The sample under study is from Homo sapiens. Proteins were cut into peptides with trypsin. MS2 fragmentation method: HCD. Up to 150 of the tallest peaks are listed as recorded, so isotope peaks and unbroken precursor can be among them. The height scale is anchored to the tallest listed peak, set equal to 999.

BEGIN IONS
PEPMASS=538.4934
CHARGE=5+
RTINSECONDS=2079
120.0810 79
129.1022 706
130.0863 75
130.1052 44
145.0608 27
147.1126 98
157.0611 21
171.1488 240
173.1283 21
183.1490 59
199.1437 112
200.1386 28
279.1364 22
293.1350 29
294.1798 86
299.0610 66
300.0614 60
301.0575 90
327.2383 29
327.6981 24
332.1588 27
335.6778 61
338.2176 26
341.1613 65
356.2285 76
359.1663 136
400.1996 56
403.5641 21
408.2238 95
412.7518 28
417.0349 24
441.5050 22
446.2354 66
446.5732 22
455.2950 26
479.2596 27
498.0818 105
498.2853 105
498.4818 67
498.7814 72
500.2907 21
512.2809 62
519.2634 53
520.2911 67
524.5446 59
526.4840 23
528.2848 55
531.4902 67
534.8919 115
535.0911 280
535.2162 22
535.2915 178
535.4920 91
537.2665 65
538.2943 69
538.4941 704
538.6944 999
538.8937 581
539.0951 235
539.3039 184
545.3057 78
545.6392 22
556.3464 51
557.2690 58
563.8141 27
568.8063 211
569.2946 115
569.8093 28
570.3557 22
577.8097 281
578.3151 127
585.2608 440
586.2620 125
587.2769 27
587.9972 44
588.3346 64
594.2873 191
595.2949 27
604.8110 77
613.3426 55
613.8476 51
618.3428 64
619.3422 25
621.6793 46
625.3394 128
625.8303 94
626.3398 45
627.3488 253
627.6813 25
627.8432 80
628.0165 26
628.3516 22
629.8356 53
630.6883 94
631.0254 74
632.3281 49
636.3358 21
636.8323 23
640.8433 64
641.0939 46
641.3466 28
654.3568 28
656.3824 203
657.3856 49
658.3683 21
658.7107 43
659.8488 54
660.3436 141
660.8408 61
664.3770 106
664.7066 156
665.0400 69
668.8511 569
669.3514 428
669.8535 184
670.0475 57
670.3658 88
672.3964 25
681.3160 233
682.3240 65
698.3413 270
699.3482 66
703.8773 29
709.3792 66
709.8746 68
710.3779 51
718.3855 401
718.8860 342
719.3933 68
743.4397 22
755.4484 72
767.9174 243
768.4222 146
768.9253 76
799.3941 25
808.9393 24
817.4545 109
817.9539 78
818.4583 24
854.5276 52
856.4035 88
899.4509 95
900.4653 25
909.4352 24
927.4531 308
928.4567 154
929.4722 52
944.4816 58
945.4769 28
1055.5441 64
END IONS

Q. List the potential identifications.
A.
1) SDRPELTGAKVVVSGGRGLKSGENFK - high

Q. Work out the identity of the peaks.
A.
- y1, 147.1126
- y2, 294.1798
- y3, 408.2238
- y5, 594.2873
- y6, 681.3160
- y6^2, 341.1613
- y12^2, 625.3394
- y13^2, 668.8511
- y13^3, 446.2354
- y14^2, 718.3855
- y14^3, 479.2596
- y15^2, 767.9174
- y15^3, 512.2809
- y16^2, 817.4545
- y16^3, 545.3057
- y17^3, 587.9972
- y19^3, 630.6883
- y20^3, 664.3770
- y24^5, 498.0818
- b3, 359.1663
- b5, 585.2608
- b5^2, 293.1350
- b6, 698.3413
- b7, 799.3941
- b7^2, 400.1996
- b8, 856.4035
- b9, 927.4531
- b10, 1055.5441
- b11^2, 577.8097
- b12^2, 627.3488
- b20^3, 670.0475
- y1-18, 129.1022
- y1-17, 130.0863
- y6-18^2, 332.1588
- y13-18^2, 659.8488
- y13-17^2, 660.3436
- y14-18^2, 709.3792
- y14-17^2, 709.8746
- y16-17^2, 808.9393
- b9-18, 909.4352
- b11-18^2, 568.8063
- b11-17^2, 569.2946
- b12-18^2, 618.3428
- a5, 557.2690
- a9, 899.4509
- precursor-18^5, 534.8919
- precursor-17^5, 535.0911
- precursor^5, 538.4941
- internal SG, 145.0608
- internal VV-28, 171.1488
- internal VV, 199.1437
- internal AK, 200.1386
- internal KVV, 327.2383
- internal GAKV, 356.2285
- immonium F, 120.0810
- y1-18 isotope, 130.1052
- y13^3 isotope, 446.5732
- y24^5 isotope, 498.2853
- y24^5 2nd isotope, 498.4818
- precursor-17^5 isotope, 535.2915
- precursor-17^5 2nd isotope, 535.4920
- precursor^5 isotope, 538.6944
- precursor^5 2nd isotope, 538.8937
- precursor^5 3rd isotope, 539.0951
- y16^3 isotope, 545.6392
- b11^2 isotope, 578.3151
- b5 isotope, 586.2620
- y17^3 isotope, 588.3346
- y5 isotope, 595.2949
- y19^3 isotope, 631.0254
- y13-17^2 isotope, 660.8408
- y20^3 isotope, 664.7066
- y20^3 2nd isotope, 665.0400
- y13^2 isotope, 669.3514
- y13^2 2nd isotope, 669.8535
- y6 isotope, 682.3240
- b6 isotope, 699.3482
- y14-17^2 isotope, 710.3779
- y14^2 isotope, 718.8860
- y14^2 2nd isotope, 719.3933
- y15^2 isotope, 768.4222
- y15^2 2nd isotope, 768.9253
- y16^2 isotope, 817.9539
- y16^2 2nd isotope, 818.4583
- b9 isotope, 928.4567